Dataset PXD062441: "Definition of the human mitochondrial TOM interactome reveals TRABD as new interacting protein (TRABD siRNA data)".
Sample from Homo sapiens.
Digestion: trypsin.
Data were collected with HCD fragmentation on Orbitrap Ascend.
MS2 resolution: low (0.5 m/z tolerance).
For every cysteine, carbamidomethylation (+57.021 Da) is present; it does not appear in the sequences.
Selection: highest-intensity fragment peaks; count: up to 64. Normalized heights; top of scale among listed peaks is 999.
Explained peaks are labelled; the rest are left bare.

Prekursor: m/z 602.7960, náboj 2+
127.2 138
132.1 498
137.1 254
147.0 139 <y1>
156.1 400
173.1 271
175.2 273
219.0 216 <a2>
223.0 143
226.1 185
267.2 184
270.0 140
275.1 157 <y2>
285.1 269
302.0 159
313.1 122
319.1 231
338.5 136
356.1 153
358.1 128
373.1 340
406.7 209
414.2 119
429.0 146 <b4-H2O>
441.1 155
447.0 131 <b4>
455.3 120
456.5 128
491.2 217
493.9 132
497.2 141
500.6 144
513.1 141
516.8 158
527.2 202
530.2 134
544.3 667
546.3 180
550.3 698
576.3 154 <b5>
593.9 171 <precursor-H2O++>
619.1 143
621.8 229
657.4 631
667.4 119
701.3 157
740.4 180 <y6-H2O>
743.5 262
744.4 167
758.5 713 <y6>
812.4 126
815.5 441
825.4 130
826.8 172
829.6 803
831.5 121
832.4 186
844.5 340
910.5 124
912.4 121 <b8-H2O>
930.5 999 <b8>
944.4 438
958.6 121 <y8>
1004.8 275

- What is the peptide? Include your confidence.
  MDSLEEPQKK
Assignment confidence: 90%
Other possibilities: nothing close

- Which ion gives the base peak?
  The peak at m/z 930.5 comes from b8, that is, the first 8 residues (MDSLEEPQ), charge 1+.

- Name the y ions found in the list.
  y1, y2, y6 and y8.

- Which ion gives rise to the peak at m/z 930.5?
  m/z 930.5 = b8; the first 8 residues (MDSLEEPQ), charge 1+.